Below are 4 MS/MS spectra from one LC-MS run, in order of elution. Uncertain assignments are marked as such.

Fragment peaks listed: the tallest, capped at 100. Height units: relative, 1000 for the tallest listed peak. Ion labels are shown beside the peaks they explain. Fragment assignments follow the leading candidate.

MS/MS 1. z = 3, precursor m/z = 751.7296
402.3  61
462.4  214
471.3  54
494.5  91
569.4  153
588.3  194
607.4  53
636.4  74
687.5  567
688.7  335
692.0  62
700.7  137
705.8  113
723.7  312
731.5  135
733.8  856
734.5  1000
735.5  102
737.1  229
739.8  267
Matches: no reliable match

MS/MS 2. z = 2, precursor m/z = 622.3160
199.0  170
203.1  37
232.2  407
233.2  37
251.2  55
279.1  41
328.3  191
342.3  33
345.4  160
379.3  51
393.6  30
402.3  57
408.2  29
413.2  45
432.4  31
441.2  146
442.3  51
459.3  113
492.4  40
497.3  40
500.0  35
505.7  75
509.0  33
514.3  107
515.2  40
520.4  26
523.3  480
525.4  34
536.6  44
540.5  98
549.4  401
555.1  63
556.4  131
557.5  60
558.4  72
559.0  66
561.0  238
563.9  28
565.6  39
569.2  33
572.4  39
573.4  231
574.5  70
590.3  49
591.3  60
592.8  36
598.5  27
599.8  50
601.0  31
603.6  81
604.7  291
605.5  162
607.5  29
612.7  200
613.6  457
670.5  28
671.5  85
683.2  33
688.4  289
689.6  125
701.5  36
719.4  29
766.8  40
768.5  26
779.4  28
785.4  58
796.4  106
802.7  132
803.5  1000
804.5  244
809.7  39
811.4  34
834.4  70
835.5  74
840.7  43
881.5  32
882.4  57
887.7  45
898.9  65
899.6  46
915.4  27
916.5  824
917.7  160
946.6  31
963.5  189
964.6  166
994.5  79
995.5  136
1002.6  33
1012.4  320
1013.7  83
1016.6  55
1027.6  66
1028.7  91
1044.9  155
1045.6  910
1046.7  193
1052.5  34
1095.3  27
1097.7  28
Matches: unknown

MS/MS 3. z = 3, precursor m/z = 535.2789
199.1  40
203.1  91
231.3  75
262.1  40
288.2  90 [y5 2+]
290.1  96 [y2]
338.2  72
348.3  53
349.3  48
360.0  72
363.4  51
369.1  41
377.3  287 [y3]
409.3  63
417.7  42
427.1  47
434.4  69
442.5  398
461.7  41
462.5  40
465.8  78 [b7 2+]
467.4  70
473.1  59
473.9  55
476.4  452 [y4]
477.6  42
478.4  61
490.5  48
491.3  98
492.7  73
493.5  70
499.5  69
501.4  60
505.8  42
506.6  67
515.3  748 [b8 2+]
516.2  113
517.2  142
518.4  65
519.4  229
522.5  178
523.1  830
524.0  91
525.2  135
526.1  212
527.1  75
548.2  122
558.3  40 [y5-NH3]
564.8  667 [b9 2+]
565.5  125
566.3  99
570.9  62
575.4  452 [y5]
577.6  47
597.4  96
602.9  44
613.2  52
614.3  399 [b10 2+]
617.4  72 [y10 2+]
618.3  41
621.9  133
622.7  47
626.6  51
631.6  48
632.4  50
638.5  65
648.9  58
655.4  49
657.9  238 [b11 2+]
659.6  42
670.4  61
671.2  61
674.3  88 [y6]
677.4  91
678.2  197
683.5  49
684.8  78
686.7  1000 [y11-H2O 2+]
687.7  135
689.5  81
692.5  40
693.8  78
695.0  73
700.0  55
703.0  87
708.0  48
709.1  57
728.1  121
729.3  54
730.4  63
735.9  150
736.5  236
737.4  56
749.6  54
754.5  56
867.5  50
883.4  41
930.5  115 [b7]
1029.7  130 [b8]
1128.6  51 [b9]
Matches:
* DVRPWEFVVVSDR - high, 90%

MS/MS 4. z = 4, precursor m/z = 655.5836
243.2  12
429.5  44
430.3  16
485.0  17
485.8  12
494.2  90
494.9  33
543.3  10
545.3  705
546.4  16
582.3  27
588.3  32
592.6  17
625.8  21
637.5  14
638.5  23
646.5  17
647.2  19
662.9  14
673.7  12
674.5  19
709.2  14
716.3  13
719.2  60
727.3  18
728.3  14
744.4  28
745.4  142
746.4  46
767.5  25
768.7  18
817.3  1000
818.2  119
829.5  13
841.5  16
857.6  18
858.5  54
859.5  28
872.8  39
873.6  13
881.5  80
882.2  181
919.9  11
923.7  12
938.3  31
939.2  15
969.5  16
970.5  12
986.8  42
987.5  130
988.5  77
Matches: no reliable match

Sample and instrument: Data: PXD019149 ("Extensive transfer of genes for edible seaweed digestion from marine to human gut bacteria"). The sample analysed here came from Bacteroides thetaiotaomicron. Bacteroides thetaiotaomicron strain 3731 was grown on seaweed-derived carrageenan or galactose as the sole carbon source, in triplicate. Soluble, secreted and membrane proteomes were enriched and analysed by LC-MS/MS to find proteins used in seaweed polysaccharide degradation. Sample details: strain: 3731. The proteins had been digested by trypsin. Fragmentation was carried out by CID, with LTQ Orbitrap Classic as the instrument. Low-resolution MS/MS; allow 0.5 m/z on fragment masses.